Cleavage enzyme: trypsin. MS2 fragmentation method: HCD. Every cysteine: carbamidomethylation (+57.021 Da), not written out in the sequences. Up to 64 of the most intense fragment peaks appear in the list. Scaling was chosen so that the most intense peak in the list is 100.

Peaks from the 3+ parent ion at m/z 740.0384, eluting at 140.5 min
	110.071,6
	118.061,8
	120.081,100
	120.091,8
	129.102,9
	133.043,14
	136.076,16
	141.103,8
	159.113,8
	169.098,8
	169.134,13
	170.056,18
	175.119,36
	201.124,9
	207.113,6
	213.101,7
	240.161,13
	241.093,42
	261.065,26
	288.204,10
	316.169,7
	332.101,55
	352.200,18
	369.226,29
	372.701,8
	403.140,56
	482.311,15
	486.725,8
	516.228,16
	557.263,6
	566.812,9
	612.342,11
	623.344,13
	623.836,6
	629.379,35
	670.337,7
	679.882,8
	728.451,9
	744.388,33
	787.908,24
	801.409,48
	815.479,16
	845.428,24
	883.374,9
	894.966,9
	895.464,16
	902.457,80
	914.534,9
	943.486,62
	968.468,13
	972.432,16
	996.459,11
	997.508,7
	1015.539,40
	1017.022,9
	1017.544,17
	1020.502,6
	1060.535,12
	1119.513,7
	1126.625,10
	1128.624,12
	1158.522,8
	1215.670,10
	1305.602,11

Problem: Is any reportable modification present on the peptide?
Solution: Yes. Modification entry: carbamylation on the N-terminus.

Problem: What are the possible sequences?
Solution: {"[Carbamyl]-GCAAILDTGTSLITGPTEEIR": "strong"}

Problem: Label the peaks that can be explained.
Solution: 902.457 = y8; 403.140 = b4; 332.101 = b3; 801.409 = y7; 1015.539 = y9; 175.119 = y1; 744.388 = y6; 261.065 = b2; 516.228 = b5; 133.043 = Imm-C(cam); 1128.624 = y10; 288.204 = y2; 372.701 = y6^2

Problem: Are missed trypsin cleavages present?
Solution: No, none.